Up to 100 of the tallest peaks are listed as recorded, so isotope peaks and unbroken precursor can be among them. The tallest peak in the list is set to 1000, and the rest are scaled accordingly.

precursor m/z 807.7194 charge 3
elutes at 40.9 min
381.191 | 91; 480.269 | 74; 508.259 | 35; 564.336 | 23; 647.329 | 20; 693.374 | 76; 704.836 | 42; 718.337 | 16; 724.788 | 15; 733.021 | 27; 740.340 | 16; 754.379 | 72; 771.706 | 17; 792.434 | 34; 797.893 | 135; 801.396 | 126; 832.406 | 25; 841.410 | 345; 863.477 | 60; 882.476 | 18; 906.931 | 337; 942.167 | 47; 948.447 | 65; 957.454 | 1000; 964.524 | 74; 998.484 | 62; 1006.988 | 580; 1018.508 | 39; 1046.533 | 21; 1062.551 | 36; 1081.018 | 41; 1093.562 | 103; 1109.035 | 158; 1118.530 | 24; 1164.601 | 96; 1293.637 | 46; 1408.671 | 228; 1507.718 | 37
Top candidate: GFGFVTMSSVDEAETAVEKFNR (prob. 99%)
Molecular formula: C106H161N27O36S; Calculated monoisotopic mass: 2420.1318 Da; Error: +1.9 ppm; Intensity explained: 86%; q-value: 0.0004; Neutral mass: 2420.136 Da; Order not shown by the fragments: G1-F2, G3-F4, K19-R22
Peaks accounted for: 508.259 b(5); 564.336 y(4); 647.329 y(11)++; 693.374 y(5); 704.836 y(12)++; 740.340 b(7); 754.379 y(13)++; 792.434 y(6); 797.893 y(14)++; 832.406 y(15)-H2O++; 841.410 y(15)++; 863.477 y(7); 906.931 y(16)++; 948.447 y(17)-H2O++; 957.454 y(17)++; 964.524 y(8); 998.484 y(18)-NH3++; 1006.988 y(18)++; 1093.562 y(9); 1109.035 y(20)++; 1164.601 y(10); 1293.637 y(11); 1408.671 y(12); 1507.718 y(13)

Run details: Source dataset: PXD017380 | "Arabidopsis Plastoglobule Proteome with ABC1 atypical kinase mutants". Taxonomy: Arabidopsis thaliana. Recorded for this sample: strain: Col-0; time: 2.5 weeks growth; medium: soil, 16 hour photoperiod. The peptides come from proteins digested with trypsin. Acquired on Q Exactive.